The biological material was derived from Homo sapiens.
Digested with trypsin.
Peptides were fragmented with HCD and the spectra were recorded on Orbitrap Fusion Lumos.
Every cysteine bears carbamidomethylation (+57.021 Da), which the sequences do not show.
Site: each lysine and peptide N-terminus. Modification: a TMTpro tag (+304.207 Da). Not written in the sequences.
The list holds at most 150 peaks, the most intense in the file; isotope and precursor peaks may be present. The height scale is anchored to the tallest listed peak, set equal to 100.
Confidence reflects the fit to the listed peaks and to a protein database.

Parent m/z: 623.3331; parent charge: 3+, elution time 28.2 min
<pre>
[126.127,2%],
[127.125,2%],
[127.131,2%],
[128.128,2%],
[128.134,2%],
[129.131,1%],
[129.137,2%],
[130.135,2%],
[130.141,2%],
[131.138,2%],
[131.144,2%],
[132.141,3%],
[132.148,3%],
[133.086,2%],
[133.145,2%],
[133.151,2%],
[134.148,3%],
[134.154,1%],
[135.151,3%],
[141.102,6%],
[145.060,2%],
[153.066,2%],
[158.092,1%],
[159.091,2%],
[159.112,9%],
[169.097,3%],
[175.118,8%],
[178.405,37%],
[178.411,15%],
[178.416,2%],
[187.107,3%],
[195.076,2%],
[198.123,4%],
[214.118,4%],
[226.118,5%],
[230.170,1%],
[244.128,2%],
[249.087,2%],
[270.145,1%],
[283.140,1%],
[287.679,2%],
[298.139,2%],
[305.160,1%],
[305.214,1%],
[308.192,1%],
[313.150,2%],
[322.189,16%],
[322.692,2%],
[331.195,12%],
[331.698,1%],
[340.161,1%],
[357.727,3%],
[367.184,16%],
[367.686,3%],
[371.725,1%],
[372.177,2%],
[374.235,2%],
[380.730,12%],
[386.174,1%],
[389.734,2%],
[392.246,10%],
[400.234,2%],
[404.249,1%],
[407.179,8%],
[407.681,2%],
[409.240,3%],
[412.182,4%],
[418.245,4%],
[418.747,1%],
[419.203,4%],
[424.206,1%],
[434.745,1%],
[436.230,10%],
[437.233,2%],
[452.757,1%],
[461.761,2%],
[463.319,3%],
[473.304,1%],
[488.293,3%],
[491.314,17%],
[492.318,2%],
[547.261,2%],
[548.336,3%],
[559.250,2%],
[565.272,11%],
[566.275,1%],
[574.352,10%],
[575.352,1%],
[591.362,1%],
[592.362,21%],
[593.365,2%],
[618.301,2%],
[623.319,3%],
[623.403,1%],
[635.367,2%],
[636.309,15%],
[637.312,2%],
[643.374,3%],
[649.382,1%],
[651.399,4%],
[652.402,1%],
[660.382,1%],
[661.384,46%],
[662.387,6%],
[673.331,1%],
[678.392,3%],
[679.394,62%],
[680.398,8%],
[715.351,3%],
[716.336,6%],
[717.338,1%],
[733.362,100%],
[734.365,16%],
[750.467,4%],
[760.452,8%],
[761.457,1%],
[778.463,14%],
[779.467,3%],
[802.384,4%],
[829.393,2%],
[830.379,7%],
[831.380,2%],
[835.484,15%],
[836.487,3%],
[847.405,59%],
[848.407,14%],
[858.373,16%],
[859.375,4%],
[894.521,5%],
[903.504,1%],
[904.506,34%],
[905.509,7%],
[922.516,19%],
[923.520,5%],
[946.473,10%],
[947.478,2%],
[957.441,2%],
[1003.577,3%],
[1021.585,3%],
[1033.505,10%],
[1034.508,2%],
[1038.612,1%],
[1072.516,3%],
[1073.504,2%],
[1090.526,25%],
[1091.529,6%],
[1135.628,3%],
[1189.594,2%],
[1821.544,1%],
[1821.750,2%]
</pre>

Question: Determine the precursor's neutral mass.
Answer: Neutral mass: 1866.977 Da; formula: (m/z − 1.00728) × 3.

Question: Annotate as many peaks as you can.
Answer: 175.118 y1 +R | 322.189 y2 +F | 436.230 y3 +N | 565.272 y4 +E | 283.140 y4 2+ | 636.309 y5 +A | 733.362 y6 +P | 367.184 y6 2+ | 847.405 y7 +N | 424.206 y7 2+ | 946.473 y8 +V | 1033.505 y9 +S | 1090.526 y10 +G | 1189.594 y11 +V | 392.246 b1 +S | 491.314 b2 +V | 592.362 b3 +T | 679.394 b4 +S | 778.463 b5 +V | 835.484 b6 +G | 922.516 b7 +S | 1021.585 b8 +V | 1135.628 b9 +N | 158.092 y1-NH3 | 305.160 y2-NH3 | 419.203 y3-NH3 | 547.261 y4-H2O | 618.301 y5-H2O | 715.351 y6-H2O | 716.336 y6-NH3 | 829.393 y7-H2O | 830.379 y7-NH3 | 1072.516 y10-H2O | 1073.504 y10-NH3 | 473.304 b2-H2O | 574.352 b3-H2O | 661.384 b4-H2O | 760.452 b5-H2O | 904.506 b7-H2O | 1003.577 b8-H2O | 463.319 a2 | 651.399 a4 | 750.467 a5 | 894.521 a7 | 141.102 int PA-CO | 145.060 int GS | 159.112 int SV-CO | 169.097 int PA | 187.107 int SV | 214.118 int VN | 226.118 int SVG-H2O | 244.128 int SVG | 298.139 int PAE | 412.182 int NPAE | 559.250 int PAENF | 305.214 whole tag | 126.127 tag reporter | 127.125 tag reporter | 127.131 tag reporter | 128.128 tag reporter | 128.134 tag reporter | 129.131 tag reporter | 129.137 tag reporter | 130.135 tag reporter | 130.141 tag reporter | 131.138 tag reporter | 131.144 tag reporter | 132.141 tag reporter | 132.148 tag reporter | 133.145 tag reporter | 133.151 tag reporter | 134.148 tag reporter | 134.154 tag reporter | 135.151 tag reporter | 367.686 y6 2+ 13C | 437.233 y3 13C | 492.318 b2 13C | 566.275 y4 13C | 575.352 b3-H2O 13C | 593.365 b3 13C | 637.312 y5 13C | 652.402 a4 13C | 662.387 b4-H2O 13C | 680.398 b4 13C | 717.338 y6-NH3 13C | 734.365 y6 13C | 761.457 b5-H2O 13C | 779.467 b5 13C | 831.380 y7-NH3 13C | 836.487 b6 13C | 848.407 y7 13C | 905.509 b7-H2O 13C | 923.520 b7 13C | 947.478 y8 13C | 1034.508 y9 13C | 1091.529 y10 13C

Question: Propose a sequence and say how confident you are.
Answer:
#1 SVTSVGSVNPAENFR [99%]

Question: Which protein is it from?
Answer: X-ray repair cross-complementing protein 5 (XRCC5, P13010), residues 585 to 599.

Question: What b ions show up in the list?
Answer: b1, b2, b3, b4, b5, b6, b7, b8 and b9.

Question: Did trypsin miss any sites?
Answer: The peptide contains none.